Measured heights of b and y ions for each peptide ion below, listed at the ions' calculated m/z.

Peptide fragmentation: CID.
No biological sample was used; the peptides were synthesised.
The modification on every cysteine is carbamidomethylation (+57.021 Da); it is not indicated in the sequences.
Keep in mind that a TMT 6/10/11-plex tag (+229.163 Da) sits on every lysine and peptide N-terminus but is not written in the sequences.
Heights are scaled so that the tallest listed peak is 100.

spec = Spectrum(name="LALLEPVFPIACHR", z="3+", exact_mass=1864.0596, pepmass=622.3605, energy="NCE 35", mz_array=[312.178, 343.254, 377.195, 414.291, 450.729, 472.209, 500.263, 527.375, 543.246, 548.790, 640.460, 656.330, 753.382, 769.502, 845.981, 900.451, 965.623, 999.519, 1096.572, 1112.692], intensity_array=[2, 2, 40, 2, 50, 8, 2, 10, 18, 49, 15, 10, 100, 97, 4, 27, 49, 4, 6, 22], assignment=["y2", "b1", "y6++", "b2", "y7++", "y3", "y8++", "b3", "y4", "y9++", "b4", "y5", "y6", "b5", "b13++", "y7", "b7", "y8", "y9", "b8"])

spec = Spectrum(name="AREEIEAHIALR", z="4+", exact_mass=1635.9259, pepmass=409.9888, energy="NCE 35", mz_array=[175.119, 229.158, 236.666, 288.203, 293.679, 301.207, 305.195, 340.714, 351.201, 358.200, 359.240, 389.210, 394.216, 405.235, 414.742, 426.905, 446.249, 450.584, 457.308, 461.777, 472.324, 479.264, 488.279, 514.782, 526.298, 583.312, 586.351, 609.383, 1028.557], intensity_array=[8, 3, 7, 12, 2, 2, 13, 42, 13, 12, 76, 68, 7, 1, 3, 12, 3, 10, 2, 4, 69, 80, 6, 68, 3, 100, 1, 1, 2], assignment=["y1", "b2++", "y4++", "y2", "b3++", "b1", "y5++", "y6++", "y9+++", "b4++", "y3", "b8+++", "y10+++", "y7++", "b5++", "b9+++", "y11+++", "b10+++", "b2", "y8++", "y4", "b6++", "b11+++", "b7++", "y9++", "b8++", "b3", "y5", "b7"])

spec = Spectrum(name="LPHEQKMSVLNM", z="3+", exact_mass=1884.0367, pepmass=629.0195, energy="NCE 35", mz_array=[264.101, 289.187, 343.254, 353.708, 417.737, 563.286, 577.366, 596.366, 661.886, 705.402, 706.409, 754.937, 771.902, 811.479, 868.500], intensity_array=[8, 8, 15, 23, 15, 8, 31, 69, 38, 31, 15, 100, 8, 100, 54], assignment=["y2", "b3++", "b1", "b4++", "b5++", "y5", "b3", "b6++", "b7++", "b8++", "b4", "b9++", "y11++", "b10++", "b11++"])

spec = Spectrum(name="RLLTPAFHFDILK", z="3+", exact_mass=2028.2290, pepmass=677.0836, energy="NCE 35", mz_array=[301.726, 357.247, 359.239, 376.276, 386.271, 432.773, 441.292, 489.360, 499.355, 501.303, 514.826, 574.837, 583.356, 602.444, 610.355, 612.439, 656.890, 658.882, 709.406, 713.487, 714.404, 717.471, 770.945, 822.490, 827.488, 864.539, 881.577, 1001.598, 1028.645, 1148.667, 1165.704, 1316.756], intensity_array=[8, 1, 5, 54, 4, 1, 6, 64, 2, 27, 26, 12, 97, 54, 2, 5, 64, 24, 4, 9, 100, 71, 42, 5, 31, 66, 11, 8, 33, 1, 2, 1], assignment=["y3++", "b4++", "y4++", "y1", "b1", "y5++", "b6++", "y2", "b2", "y6++", "b7++", "y7++", "b8++", "y3", "y8++", "b3", "b9++", "y9++", "y10++", "b4", "b10++", "y4", "b11++", "y12++", "b12++", "y5", "b6", "y6", "b7", "y7", "b8", "y9"])

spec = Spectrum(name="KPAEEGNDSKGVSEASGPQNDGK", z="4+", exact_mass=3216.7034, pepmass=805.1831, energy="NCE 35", mz_array=[294.218, 376.276, 378.263, 395.716, 433.297, 442.784, 444.243, 472.754, 507.305, 516.270, 535.816, 548.324, 551.788, 582.000, 587.428, 592.837, 601.007, 634.030, 640.346, 650.351, 659.825, 662.367, 663.040, 684.481, 693.867, 706.055, 709.360, 716.703, 729.734, 735.710, 737.870, 755.518, 758.744, 777.751, 778.724, 790.426, 810.102, 845.417, 852.788, 872.496, 877.768, 884.561, 887.478, 890.803, 901.007, 929.145, 944.500, 948.152, 950.541, 960.015, 994.057, 1013.603, 1017.529, 1031.532, 1058.578, 1070.625, 1074.550, 1094.097, 1102.569, 1137.613, 1166.123, 1167.582, 1184.668, 1231.612, 1278.679, 1299.694, 1316.149, 1318.644, 1335.701, 1417.712], intensity_array=[7, 10, 6, 2, 92, 11, 37, 17, 15, 7, 7, 39, 8, 9, 13, 10, 7, 35, 2, 31, 3, 60, 31, 1, 6, 55, 2, 2, 84, 4, 3, 7, 53, 51, 54, 13, 6, 1, 88, 16, 7, 5, 22, 42, 3, 95, 18, 6, 27, 30, 9, 4, 4, 16, 13, 2, 1, 62, 13, 62, 100, 42, 2, 4, 9, 7, 6, 5, 1, 2], assignment=["b1++", "y1", "b3++", "y5++", "y2", "b4++", "y6++", "y7++", "b5++", "y8++", "b6++", "y3", "y9++", "b10+++", "b1", "b7++", "b11+++", "b12+++", "y15+++", "b8++", "y11++", "y4", "b13+++", "b2", "b9++", "b14+++", "y12++", "y17+++", "b15+++", "y18+++", "y13++", "b3", "b16+++", "b17+++", "y19+++", "y5", "b18+++", "y21+++", "b19+++", "b10++", "y22+++", "b4", "y6", "b20+++", "b11++", "b21+++", "y7", "b22+++", "b12++", "y15++", "b13++", "b5", "y16++", "y8", "b14++", "b6", "y17++", "b15++", "y9", "b16++", "b17++", "y19++", "b7", "y10", "b19++", "b8", "y22++", "y11", "b20++", "y12"])

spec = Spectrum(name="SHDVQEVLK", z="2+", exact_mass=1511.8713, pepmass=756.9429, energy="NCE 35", mz_array=[317.202, 334.682, 359.239, 376.276, 398.711, 454.261, 463.232, 489.360, 512.767, 569.288, 588.428, 598.845, 668.357, 717.471, 796.415, 845.529, 925.458, 944.598, 1024.526, 1059.625, 1137.610, 1196.684], intensity_array=[10, 2, 1, 31, 1, 10, 4, 31, 2, 100, 28, 9, 20, 20, 16, 27, 30, 81, 25, 22, 20, 12], assignment=["b1", "b4++", "y4++", "y1", "b5++", "b2", "b6++", "y2", "b7++", "b3", "y3", "y8++", "b4", "y4", "b5", "y5", "b6", "y6", "b7", "y7", "b8", "y8"])